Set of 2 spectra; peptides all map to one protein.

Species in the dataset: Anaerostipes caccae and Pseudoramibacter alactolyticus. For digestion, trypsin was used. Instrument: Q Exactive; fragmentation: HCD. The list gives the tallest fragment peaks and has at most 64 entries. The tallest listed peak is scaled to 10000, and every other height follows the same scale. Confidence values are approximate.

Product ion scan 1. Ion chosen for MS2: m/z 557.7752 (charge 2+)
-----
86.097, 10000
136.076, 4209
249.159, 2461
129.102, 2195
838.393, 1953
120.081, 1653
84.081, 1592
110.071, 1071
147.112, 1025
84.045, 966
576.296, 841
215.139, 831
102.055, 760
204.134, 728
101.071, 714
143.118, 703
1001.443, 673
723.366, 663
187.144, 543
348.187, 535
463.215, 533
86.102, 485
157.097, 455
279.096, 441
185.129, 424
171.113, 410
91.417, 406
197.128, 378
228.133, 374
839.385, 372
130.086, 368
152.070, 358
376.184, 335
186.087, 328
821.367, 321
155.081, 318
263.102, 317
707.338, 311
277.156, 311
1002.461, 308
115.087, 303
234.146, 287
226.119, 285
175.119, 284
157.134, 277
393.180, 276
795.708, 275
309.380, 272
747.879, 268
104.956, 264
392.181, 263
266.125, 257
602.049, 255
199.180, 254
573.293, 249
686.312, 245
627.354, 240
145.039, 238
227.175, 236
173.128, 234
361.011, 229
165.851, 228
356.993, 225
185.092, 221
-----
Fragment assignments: y1 +K 147.112; y2 +S 234.146; y3 +N 348.187; y4 +D 463.215; y5 +L 576.296; y6 +F 723.366; y7 +D 838.393; y8 +Y 1001.443; b2 +LY 277.156; b3 +D 392.181; y1-H2O 129.102; y1-NH3 130.086; y7-NH3 821.367; a2 249.159; int. DF 263.102; int. YD 279.096; int. DFL 376.184; Imm-K-NH3 84.081; Imm-L/I 86.097; Imm-F 120.081; Imm-Y 136.076
Peptide call: LYDFLDNSK
Confidence: 0.99
Not ruled out: nothing close

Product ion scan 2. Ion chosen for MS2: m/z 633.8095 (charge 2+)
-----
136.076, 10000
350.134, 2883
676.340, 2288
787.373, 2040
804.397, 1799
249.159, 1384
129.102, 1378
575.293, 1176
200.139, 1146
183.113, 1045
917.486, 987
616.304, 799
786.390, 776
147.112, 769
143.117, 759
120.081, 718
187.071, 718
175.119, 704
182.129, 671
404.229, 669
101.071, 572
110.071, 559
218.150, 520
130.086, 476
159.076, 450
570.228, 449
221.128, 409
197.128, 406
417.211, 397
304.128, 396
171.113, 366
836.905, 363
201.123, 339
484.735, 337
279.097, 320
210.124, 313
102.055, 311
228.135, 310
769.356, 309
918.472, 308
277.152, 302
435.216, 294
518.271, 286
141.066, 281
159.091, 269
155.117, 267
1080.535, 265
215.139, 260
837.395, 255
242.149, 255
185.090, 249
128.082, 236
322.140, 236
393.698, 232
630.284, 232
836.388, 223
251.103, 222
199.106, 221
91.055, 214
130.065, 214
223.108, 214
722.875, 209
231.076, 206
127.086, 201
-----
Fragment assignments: y1 +K 147.112; y2 +A 218.150; y3 +W 404.229; y4 +N 518.271; y5 +G 575.293; y6 +T 676.340; y7 +Q 804.397; y8 +I 917.486; b2 +AD 187.071; b3 +Y 350.134; y1-H2O 129.102; y1-NH3 130.086; y2-H2O 200.139; y2-NH3 201.123; y7-H2O 786.390; y7-NH3 787.373; y7-H2O 2+ 393.698; a2 159.076; a3 322.140; int. IQ 242.149; int. YI-CO 249.159; int. DY-CO 251.103; int. YI 277.152; int. DY 279.097; Imm-Q 101.071; Imm-Y 136.076; Imm-W 159.091
Peptide call: ADYIQTGNWAK
Confidence: 0.99
Not ruled out: nothing close

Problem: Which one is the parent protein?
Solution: Phosphoserine aminotransferase (serC, E6MGE5, Pseudoramibacter alactolyticus).

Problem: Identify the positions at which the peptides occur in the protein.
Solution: ADYIQTGNWAK (94-104), LYDFLDNSK (277-285).

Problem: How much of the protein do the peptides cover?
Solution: 20 of the 362 residues, or 6%.